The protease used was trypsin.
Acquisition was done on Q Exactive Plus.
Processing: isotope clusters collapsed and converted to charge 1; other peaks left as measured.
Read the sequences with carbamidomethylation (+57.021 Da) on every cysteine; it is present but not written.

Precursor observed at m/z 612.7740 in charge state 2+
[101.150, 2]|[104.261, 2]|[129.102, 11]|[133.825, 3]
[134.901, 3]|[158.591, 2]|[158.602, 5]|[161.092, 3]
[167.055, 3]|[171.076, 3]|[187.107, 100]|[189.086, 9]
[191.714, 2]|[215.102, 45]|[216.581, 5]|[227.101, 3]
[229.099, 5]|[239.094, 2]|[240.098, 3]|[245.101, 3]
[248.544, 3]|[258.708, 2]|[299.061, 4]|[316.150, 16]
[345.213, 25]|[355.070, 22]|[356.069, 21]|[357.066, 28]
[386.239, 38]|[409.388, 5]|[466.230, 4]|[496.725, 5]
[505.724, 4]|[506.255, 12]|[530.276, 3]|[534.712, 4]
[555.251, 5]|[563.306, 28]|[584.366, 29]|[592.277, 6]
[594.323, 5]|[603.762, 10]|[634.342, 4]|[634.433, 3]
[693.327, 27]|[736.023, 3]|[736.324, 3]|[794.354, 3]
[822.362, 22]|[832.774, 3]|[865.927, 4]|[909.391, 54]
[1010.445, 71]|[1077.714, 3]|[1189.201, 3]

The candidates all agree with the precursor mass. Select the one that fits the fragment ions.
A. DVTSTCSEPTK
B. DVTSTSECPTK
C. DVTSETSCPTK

C, i.e. DVTSETSCPTK. For the b and y ions, the match counts are 8 for A, 8 for B and 10 for C.

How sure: 0.99
Labelled peaks:
| m/z | ion |
|---|---|
| 129.102 | y1-H2O |
| 161.092 | internal TS-CO |
| 171.076 | internal TS-H2O |
| 187.107 | a2 |
| 189.086 | internal TS |
| 215.102 | b2 |
| 316.150 | b3 |
| 345.213 | y3 |
| 496.725 | y9-H2O 2+ |
| 505.724 | y9 2+ |
| 555.251 | y10 2+ |
| 592.277 | y5 |
| 603.762 | precursor-H2O 2+ |
| 693.327 | y6 |
| 822.362 | y7 |
| 909.391 | y8 |
| 1010.445 | y9 |